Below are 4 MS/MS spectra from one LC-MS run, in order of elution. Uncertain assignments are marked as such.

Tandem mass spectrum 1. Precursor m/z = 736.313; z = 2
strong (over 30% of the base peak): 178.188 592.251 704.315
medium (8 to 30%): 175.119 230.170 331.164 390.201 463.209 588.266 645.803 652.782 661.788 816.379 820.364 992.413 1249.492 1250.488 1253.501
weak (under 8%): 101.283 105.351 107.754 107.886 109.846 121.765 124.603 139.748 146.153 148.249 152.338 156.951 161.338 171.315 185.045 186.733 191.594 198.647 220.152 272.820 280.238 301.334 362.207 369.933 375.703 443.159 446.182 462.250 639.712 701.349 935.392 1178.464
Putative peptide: [TMT6plex]-C[Carbamidomethyl]M[Oxidation]DIDEC[Carbamidomethyl]QR
Certainty: near certain, 99%
Modifications: a TMT 6/10/11-plex tag on the N-terminus, carbamidomethylation on C1, oxidation on M2 and carbamidomethylation on C7 | Molecular formula: C53[13C]4H95N16[15N]O22S3 | Intensity explained: 45%
Fragment matches:
  175.119 y1
  230.170 whole tag
  362.207 a1
  390.201 b1
  446.182 y3-NH3
  463.209 y3
  588.266 b3-CH4SO
  592.251 y4
  701.349 b4-CH4SO
  704.315 precursor-CH4SO 2+
  816.379 b5-CH4SO
  820.364 y6
  935.392 y7

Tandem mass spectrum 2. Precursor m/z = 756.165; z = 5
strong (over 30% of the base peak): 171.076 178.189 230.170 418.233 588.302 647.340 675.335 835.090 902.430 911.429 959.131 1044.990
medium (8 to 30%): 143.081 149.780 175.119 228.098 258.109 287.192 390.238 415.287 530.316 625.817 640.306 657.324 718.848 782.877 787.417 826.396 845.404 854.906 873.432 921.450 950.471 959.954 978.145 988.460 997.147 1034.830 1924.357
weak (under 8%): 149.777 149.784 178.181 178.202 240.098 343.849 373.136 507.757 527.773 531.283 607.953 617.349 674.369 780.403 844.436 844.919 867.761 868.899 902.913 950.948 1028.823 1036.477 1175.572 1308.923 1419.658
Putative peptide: [TMT6plex]-GMP[Oxidation]GSP[Oxidation]GGP[Oxidation]GSDGK[TMT6plex]P[Oxidation]GPP[Oxidation]GSQGESGRP[Oxidation]GP[Oxidation]PGPSGPR
Certainty: likely, 75%
Fragment matches:
  143.081 internal P[Oxidation]G-CO
  171.076 internal P[Oxidation]G
  175.119 y1
  228.098 internal P[Oxidation]GG
  230.170 whole tag
  240.098 internal P[Oxidation]GS-H2O
  258.109 internal P[Oxidation]GS
  287.192 b1
  373.136 internal P[Oxidation]GSD
  390.238 a2
  415.287 internal GK[TMT6plex]
  418.233 b2
  530.316 internal DGK[TMT6plex]
  531.283 b3
  588.302 b4
  607.953 y19 3+
  617.349 internal SDGK[TMT6plex]
  625.817 y13 2+
  640.306 y20 3+
  647.340 a5
  657.324 b5-H2O
  675.335 b5
  718.848 y15 2+
  780.403 y8
  782.877 y16 2+
  787.417 internal P[Oxidation]GSDGK[TMT6plex]
  826.396 y17 2+
  835.090 y24 3+
  844.919 b14 2+
  845.404 b7
  854.906 y18 2+
  873.432 y25 3+
  902.430 b8
  902.913 y19-NH3 2+
  911.429 y19 2+
  921.450 y27 3+
  950.471 y10
  950.948 y20-H2O 2+
  959.131 y28 3+
  959.954 y20 2+
  978.145 y29 3+
  988.460 y21 2+
  997.147 y30 3+
  1034.830 y31 3+
  1036.477 y22-NH3 2+
  1044.990 y22 2+
  1419.658 y15-NH3

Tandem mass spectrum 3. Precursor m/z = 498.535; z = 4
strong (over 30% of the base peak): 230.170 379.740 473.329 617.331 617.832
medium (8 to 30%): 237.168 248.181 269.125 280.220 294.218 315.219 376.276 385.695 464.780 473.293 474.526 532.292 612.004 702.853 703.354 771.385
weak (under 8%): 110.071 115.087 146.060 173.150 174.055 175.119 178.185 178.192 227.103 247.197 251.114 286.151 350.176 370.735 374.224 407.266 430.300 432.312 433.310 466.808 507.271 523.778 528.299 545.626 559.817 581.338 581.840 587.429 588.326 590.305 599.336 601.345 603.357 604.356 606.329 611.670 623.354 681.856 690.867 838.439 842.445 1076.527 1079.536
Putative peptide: [TMT6plex]-K[TMT6plex]PEDW[Trp->Kynurenin]DERPK[TMT6plex]
Certainty: very likely, 90%
Modifications: a TMT 6/10/11-plex tag on the N-terminus, a TMT 6/10/11-plex tag on K1, oxidation to kynurenine on W5 and a TMT 6/10/11-plex tag on K10 | Molecular formula: C80[13C]12H146N19[15N]3O26 | Intensity explained: 59%
Fragment matches:
  227.103 internal PE
  230.170 whole tag
  237.168 y2 2+
  286.151 internal ER
  294.218 b1 2+
  315.219 y3 2+
  370.735 y4-H2O 2+
  376.276 y1
  379.740 y4 2+
  407.266 b3 2+
  464.780 b4 2+
  473.329 y2
  523.778 y6-NH3 2+
  532.292 y6 2+
  559.817 b5 2+
  587.429 b1
  617.331 b6 2+
  617.832 b6 2+ isotope
  681.856 b7 2+
  702.853 y9 2+

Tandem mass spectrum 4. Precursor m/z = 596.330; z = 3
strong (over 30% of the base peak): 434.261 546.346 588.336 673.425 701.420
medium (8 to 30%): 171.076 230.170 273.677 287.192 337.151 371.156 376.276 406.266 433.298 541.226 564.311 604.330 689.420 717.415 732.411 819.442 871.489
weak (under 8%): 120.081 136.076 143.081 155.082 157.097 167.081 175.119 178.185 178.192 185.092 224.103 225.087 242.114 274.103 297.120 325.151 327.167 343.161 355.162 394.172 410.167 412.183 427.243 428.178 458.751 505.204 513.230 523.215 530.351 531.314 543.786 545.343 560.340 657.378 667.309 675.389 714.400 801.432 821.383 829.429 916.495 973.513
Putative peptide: [TMT6plex]-GFPGLP[Oxidation]GPSGEP[Oxidation]GK[TMT6plex]
Certainty: very likely, 90%
Modifications: a TMT 6/10/11-plex tag on the N-terminus, oxidation on P6, oxidation on P12 and a TMT 6/10/11-plex tag on K14 | Molecular formula: C75[13C]8H129N17[15N]2O24 | Intensity explained: 81%
Fragment matches:
  120.081 imm. F
  143.081 internal P[Oxidation]G-CO
  155.082 internal PG
  157.097 internal PS-CO
  167.081 internal PS-H2O
  171.076 internal P[Oxidation]G
  185.092 internal PS
  224.103 internal GPS-H2O
  230.170 whole tag
  242.114 internal GPS
  273.677 y3 2+
  274.103 internal SGE
  287.192 b1
  355.162 internal P[Oxidation]GPS
  371.156 internal PSGE
  376.276 y1
  406.266 a2
  412.183 internal P[Oxidation]GPSG
  433.298 y2
  434.261 b2
  458.751 y7 2+
  531.314 b3
  541.226 internal P[Oxidation]GPSGE
  543.786 y9 2+
  546.346 y3
  560.340 a4
  588.336 b4
  657.378 y4-H2O
  673.425 a5
  675.389 y4
  701.420 b5
  714.400 y5-H2O
  732.411 y5
  801.432 y6-H2O
  819.442 y6
  871.489 b7
  916.495 y7
  973.513 y8

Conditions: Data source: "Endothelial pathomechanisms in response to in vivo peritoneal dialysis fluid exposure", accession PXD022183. Sample: Homo sapiens. The digestion used trypsin. The instrument in this experiment was Q Exactive; ions were fragmented by HCD.